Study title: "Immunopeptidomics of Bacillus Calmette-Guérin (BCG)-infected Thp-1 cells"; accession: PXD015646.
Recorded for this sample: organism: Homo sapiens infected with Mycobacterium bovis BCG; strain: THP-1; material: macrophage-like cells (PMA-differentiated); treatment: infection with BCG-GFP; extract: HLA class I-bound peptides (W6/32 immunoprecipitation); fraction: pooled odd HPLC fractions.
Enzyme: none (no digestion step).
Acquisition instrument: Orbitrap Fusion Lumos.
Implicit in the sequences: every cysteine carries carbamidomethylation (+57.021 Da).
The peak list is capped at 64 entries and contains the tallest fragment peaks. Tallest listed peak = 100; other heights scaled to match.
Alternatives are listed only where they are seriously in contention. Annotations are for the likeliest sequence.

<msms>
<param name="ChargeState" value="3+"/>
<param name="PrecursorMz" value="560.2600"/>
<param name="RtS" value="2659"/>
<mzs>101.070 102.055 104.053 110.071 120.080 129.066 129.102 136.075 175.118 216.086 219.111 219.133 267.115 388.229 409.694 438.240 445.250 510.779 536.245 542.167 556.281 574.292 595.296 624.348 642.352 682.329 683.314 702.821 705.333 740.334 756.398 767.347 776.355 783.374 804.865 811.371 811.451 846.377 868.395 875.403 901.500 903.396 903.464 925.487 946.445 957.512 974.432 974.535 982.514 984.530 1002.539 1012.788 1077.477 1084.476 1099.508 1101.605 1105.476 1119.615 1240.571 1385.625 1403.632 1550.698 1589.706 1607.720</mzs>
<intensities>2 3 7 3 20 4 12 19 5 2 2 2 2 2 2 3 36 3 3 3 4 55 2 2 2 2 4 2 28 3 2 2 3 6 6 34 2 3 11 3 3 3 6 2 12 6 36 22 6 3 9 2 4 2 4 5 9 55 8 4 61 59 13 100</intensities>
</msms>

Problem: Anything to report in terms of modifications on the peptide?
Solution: No, nothing to report.

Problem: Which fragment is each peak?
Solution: 175.12 is y1, 388.23 is y3, 445.25 is y4, 574.29 is y5, 705.33 is y6, 868.40 is y7, 1084.48 is y9, 1240.57 is y10, 1403.63 is y11, 1550.70 is y12, 1607.72 is y13, 129.07 is b2, 595.30 is b5, 682.33 is b6, 811.37 is b7, 974.43 is b8, 1105.48 is b9, 556.28 is y5-H2O, 1385.63 is y11-H2O, 767.35 is y12-NH3^2, 1589.71 is y13-H2O, 101.07 is a2, 783.37 is a7, 1077.48 is a9, 536.25 is int. YRSE, 102.06 is imm. E, 104.05 is imm. M, 120.08 is imm. F, 136.08 is imm. Y

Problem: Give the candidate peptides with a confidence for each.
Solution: AGFYRSEYMEGNVR
Probability: 99%

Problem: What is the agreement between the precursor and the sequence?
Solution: Theoretical m/z = 560.2596, thus error = +0.7 ppm.

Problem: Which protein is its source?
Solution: Aminopeptidase N (ANPEP, P15144, Homo sapiens), residues 191 to 204.

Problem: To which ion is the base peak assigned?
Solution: m/z: 1607.720 | Ion: y13 | Description: the last 13 residues (GFYRSEYMEGNVR), charge 1+

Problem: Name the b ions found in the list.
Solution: b2, b5, b6, b7, b8 and b9.